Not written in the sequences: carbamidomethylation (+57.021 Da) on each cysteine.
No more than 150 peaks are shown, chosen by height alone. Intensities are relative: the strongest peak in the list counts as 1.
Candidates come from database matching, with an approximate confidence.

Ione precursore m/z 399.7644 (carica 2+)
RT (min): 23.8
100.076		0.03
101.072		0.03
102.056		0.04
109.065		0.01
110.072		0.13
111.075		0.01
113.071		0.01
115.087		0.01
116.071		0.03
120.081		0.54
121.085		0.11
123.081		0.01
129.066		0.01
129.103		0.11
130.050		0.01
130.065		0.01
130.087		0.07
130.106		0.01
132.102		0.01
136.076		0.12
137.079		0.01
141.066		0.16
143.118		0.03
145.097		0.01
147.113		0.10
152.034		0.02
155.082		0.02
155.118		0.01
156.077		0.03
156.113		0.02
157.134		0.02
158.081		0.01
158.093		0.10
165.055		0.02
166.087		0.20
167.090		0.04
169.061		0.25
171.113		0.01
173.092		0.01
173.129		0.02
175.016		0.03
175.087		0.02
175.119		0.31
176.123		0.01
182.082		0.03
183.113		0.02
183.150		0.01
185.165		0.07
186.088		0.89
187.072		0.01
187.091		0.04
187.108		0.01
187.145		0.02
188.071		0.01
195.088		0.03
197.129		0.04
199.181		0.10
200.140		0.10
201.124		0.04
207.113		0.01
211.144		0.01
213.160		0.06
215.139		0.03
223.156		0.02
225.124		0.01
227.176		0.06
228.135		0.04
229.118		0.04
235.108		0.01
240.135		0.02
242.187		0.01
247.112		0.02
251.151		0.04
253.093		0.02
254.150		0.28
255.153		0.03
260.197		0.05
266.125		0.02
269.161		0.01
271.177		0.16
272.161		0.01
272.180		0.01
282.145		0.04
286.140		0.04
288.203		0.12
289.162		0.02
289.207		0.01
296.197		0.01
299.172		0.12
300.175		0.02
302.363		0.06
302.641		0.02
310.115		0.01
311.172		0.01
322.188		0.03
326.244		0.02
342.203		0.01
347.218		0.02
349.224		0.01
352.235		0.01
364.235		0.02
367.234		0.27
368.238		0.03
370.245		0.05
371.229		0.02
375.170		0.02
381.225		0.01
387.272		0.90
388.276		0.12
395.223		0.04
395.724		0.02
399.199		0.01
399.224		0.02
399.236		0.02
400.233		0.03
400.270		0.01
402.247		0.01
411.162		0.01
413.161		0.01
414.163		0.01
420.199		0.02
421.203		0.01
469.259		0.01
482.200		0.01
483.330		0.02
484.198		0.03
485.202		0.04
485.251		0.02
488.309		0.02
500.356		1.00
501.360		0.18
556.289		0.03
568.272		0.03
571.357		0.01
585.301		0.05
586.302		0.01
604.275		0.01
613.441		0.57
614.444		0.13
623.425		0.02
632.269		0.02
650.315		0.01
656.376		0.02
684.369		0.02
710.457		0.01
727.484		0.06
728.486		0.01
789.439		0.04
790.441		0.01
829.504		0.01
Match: ANIIVIR, probability 99%
Formula: C36H67N11O9
Monoisotopic mass: 797.5123 Da
Matched intensity: 57%
Cleavages seen: 6 of 6
Measured neutral mass: 797.514 Da
Cleavage: one end was not made by the enzyme
Order not fixed by the main ion series: none
Ion assignments:
158.093 → a2
169.061 → b2-NH3
175.119 → y1
176.123 → y1 M+1
185.165 → int IV-CO
186.088 → b2
187.091 → b2 M+1
199.181 → int II-CO
200.140 → int NI-CO
213.160 → int IV
227.176 → int II
228.135 → int NI
271.177 → a3
272.180 → a3 M+1
282.145 → b3-NH3
288.203 → y2
289.207 → y2 M+1
299.172 → b3
300.175 → b3 M+1
326.244 → int IIV
370.245 → y3-NH3
387.272 → y3
388.276 → y3 M+1
483.330 → y4-NH3
500.356 → y4
501.360 → y4 M+1
613.441 → y5
614.444 → y5 M+1
710.457 → y6-NH3
727.484 → y6
728.486 → y6 M+1

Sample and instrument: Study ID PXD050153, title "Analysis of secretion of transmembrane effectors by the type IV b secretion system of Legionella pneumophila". The sample comes from Legionella pneumophila. Proteins were subjected to digestion with trypsin. Note that the data were acquired on Q Exactive with HCD fragmentation.